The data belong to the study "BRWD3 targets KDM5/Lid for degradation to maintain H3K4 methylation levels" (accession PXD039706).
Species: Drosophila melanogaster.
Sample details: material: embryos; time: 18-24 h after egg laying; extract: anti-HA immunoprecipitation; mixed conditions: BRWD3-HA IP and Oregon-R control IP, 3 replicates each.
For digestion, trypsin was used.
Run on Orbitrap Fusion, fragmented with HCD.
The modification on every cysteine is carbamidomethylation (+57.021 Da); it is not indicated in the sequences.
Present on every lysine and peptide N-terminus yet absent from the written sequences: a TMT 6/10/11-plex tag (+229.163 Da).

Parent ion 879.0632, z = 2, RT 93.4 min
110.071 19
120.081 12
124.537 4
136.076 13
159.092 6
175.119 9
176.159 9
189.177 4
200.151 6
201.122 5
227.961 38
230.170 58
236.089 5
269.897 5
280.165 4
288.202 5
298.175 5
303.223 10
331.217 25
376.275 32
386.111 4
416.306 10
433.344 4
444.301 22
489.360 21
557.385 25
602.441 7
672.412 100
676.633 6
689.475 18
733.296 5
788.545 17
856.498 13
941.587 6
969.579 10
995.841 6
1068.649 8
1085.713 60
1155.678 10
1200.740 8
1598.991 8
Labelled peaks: 376.275 [y1], 489.360 [y2], 602.441 [y3], 689.475 [y4], 788.545 [y5], 1085.713 [y8], 1200.740 [y9], 331.217 [b1], 444.301 [b2], 557.385 [b3], 672.412 [b4], 856.498 [b6], 969.579 [b7], 1068.649 [b8], 1155.678 [b9], 303.223 [a1], 416.306 [a2], 941.587 [a7], 201.122 [internal SI], 280.165 [internal PSI-H2O], 298.175 [internal PSI], 230.170 [intact tag]
Rank 1: TLLDPSIVSILK - near certain
Molecular formula: C76[13C]8H147N15[15N]2O22
Calculated mass: 1756.1116 Da
Error: +0.2 ppm
Intensity explained: 74%
Backbone bonds with an ion: 10 of 11
Protein: Probable protein phosphatase CG10417 (CG10417, Q7K4Q5)
Organism: Drosophila melanogaster
Precursor neutral mass: 1756.112 Da
Residues whose order the peaks leave open: P5-S6